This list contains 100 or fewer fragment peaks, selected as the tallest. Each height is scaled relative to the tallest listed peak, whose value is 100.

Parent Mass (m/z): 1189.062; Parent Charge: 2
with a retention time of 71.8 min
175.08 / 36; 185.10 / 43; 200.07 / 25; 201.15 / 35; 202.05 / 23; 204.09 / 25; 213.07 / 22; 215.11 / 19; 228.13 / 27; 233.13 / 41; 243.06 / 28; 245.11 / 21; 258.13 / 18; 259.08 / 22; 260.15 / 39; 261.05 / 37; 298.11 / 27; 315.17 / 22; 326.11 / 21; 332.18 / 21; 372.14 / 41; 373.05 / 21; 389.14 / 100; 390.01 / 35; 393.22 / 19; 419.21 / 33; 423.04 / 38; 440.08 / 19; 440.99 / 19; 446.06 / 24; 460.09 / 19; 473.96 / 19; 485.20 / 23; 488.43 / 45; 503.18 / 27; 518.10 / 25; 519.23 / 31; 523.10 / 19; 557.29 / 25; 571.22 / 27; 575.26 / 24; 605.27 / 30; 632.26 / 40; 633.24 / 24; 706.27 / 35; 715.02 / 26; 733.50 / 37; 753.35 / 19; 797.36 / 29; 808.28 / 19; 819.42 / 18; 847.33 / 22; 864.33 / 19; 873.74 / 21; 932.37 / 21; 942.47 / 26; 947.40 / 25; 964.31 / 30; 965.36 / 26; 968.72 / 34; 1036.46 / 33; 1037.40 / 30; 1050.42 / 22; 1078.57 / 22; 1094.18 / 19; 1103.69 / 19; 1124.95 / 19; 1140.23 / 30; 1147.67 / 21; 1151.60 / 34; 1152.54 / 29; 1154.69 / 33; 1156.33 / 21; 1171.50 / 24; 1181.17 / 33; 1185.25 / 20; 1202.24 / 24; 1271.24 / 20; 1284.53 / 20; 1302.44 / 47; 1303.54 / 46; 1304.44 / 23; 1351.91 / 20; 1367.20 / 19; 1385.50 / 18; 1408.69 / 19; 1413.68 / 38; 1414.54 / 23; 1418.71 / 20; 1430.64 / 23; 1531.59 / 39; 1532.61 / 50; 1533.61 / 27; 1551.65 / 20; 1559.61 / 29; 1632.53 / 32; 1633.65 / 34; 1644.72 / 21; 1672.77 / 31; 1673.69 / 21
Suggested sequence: FLEELLTTQC(+47.98)DRFSQEEIK
Confidence: fairly confident
Alternatives: none in contention
Modified residues: trioxidation on C10; Intensity explained: 28%; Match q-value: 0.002; From protein: Myosin regulatory light chain 11 (MYL11, Q96A32); Residues: 119-137; Organism: Homo sapiens
Annotation: 233.13 (a2+); 243.06 (b2-H2O+ or y2-NH3+); 260.15 (y2+); 372.14 (b3-H2O+); 389.14 (y3+); 390.01 (y3+ isotope); 518.10 (y4+); 519.23 (b4+); 632.26 (b5+); 733.50 (y6+); 947.40 (b8+); 1036.46 (y8+); 1151.60 (y9+); 1152.54 (y9+ isotope); 1302.44 (y10+); 1303.54 (y10+ isotope); 1430.64 (y11+); 1531.59 (y12+); 1632.53 (y13+); 1633.65 (y13+ isotope); 1644.72 (b13+)

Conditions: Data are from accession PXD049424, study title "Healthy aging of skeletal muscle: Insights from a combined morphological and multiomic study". Sample from Homo sapiens. The sample: material: skeletal muscle biopsy; clinical group: healthy (no neuromuscular disorder); extract: whole tissue protein lysate, tryptic digest. Proteins were digested with trypsin. Fragment spectra were generated by HCD and measured on Orbitrap Fusion Lumos. Fragment masses are of low resolution, good to about 0.5 m/z.